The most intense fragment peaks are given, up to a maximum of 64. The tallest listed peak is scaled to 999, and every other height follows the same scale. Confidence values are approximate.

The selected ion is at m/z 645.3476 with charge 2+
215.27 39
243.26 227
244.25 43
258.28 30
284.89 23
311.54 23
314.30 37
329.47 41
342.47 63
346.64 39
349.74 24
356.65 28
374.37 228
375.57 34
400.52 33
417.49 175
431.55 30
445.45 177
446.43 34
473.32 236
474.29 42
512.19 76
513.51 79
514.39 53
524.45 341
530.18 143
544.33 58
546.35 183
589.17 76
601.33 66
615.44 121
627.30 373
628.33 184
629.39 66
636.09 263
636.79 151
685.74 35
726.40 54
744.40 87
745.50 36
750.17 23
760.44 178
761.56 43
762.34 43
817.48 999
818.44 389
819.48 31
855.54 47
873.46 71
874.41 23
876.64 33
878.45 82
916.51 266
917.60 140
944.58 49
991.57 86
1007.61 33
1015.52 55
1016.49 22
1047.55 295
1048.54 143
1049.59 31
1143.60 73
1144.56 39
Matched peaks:
y5: 546.35
y7: 760.44
y8: 817.48
y9: 916.51
y10: 1047.55
y10²⁺: 524.45
b2: 243.26
b3: 374.37
b4: 473.32
b5: 530.18
b7: 744.40
b8: 873.46
b9: 944.58
b10: 1015.52
b11: 1143.60
y2-NH3: 258.28
b5-H2O: 512.19
b7-H2O: 726.40
b8-H2O: 855.54
a2: 215.27
b3 isotope: 375.57
b4 isotope: 474.29
b7 isotope: 745.50
y7 isotope: 761.56
y8 isotope: 818.44
b8 isotope: 874.41
y9 isotope: 917.60
b10 isotope: 1016.49
y10 isotope: 1048.54
b11 isotope: 1144.56
Candidate peptides:
1. LEMVGLTEAAQK (90%)
Mods: none
Chemical formula: C55H96N14O19S
Theoretical neutral mass: 1288.6697 Da
Precursor mass error: +8.5 ppm
Backbone bonds with an ion: 9 of 11
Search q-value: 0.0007
From protein: Nitrate transport protein NrtD (nrtD, P73449)
Residues: 136-147
Protein's organism: Synechocystis sp.
Observed mass: 1288.681 Da
Termini: one end was not made by the enzyme

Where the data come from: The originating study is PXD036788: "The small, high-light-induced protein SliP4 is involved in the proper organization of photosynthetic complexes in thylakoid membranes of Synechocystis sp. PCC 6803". The sample analysed here came from Synechocystis sp. PCC 6803. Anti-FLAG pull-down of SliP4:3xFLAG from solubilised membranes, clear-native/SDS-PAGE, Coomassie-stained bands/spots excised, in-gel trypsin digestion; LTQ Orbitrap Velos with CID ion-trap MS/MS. Proteolysis: trypsin. The instrument in this experiment was LTQ Orbitrap Velos. Fragment tolerance: 0.5 m/z.